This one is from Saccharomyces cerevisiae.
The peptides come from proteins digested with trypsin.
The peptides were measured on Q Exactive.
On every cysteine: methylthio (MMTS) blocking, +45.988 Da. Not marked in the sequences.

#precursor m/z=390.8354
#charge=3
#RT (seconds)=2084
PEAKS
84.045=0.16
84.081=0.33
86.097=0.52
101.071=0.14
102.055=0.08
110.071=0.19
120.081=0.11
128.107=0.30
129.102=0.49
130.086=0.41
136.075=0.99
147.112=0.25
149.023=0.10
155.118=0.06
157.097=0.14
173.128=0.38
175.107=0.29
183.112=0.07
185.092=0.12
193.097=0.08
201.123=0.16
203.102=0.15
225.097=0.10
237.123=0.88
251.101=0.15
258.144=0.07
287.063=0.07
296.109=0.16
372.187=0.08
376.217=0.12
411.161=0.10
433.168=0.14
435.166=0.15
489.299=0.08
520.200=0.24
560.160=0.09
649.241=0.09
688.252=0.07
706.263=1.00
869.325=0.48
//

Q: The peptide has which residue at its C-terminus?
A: K (lysine).

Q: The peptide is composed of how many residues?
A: 10 residues.

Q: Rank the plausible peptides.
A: {"VTTYGESHCK": "99%"}

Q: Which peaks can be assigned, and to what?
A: 147.112 y1 +K, 296.109 y2 +C, 433.168 y3 +H, 520.200 y4 +S, 649.241 y5 +E, 706.263 y6 +G, 869.325 y7 +Y, 435.166 y7(2+), 201.123 b2 +VT, 129.102 y1-H2O, 130.086 y1-NH3, 688.252 y6-H2O, 183.112 b2-H2O, 173.128 a2, 175.107 TT-CO internal, 185.092 TT-H2O internal, 203.102 TT internal, 225.097 SH internal, 287.063 HC internal, 411.161 GESH internal, 84.045 imm E-H2O, 84.081 imm K-NH3, 102.055 imm E, 110.071 imm H, 136.075 imm Y

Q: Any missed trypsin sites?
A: None present.

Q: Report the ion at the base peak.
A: mz=706.263; ion=y6; description=the last 6 residues (GESHCK), charge 1+

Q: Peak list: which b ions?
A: b2.

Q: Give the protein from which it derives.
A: Chorismate synthase ARO2 (ARO2, P28777), residues 10 to 19.